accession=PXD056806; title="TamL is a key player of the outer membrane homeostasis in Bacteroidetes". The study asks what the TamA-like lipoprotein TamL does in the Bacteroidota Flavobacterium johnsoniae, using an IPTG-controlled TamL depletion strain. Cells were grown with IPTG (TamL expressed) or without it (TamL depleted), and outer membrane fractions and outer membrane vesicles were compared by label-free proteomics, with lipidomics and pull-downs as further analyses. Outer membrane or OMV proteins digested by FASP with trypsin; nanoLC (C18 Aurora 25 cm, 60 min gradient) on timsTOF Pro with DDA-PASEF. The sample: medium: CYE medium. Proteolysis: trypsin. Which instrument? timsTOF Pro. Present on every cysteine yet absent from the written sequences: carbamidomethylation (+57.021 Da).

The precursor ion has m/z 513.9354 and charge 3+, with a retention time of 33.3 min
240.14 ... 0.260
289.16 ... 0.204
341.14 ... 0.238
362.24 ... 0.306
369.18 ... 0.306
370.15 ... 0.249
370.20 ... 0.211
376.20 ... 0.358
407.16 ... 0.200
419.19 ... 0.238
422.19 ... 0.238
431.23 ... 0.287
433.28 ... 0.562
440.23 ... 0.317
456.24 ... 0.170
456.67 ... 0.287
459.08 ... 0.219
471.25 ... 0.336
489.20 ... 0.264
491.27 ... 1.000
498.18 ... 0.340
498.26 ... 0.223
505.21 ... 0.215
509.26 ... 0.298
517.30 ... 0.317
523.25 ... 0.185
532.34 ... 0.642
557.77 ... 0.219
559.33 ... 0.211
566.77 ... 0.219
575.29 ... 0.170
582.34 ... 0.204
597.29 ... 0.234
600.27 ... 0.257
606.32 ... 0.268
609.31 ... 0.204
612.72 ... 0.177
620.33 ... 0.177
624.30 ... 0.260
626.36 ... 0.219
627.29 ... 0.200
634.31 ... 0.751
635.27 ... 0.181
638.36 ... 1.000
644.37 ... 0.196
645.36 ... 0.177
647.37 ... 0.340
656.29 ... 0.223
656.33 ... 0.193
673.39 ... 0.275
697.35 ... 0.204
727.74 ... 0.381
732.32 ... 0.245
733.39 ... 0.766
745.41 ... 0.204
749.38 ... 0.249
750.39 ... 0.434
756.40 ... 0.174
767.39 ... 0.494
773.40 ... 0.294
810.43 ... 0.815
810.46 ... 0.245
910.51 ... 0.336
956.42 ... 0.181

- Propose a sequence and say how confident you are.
  KDTLSVEEFEKSK
Chance of being right: 0.99

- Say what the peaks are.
  y3: 362.24
y4: 491.27
y5: 638.36
y6: 767.39
y8++: 498.26
b6: 644.37
b7: 773.40
b12++: 697.35
y5-H2O: 620.33
y6-H2O: 749.38
b6-H2O: 626.36

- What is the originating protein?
  Uncharacterized protein (Fjoh_0504, A5FMM2), residues 436 to 448.

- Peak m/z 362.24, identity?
  m/z 362.24 corresponds to y3, i.e. the last 3 residues (KSK), charge 1+.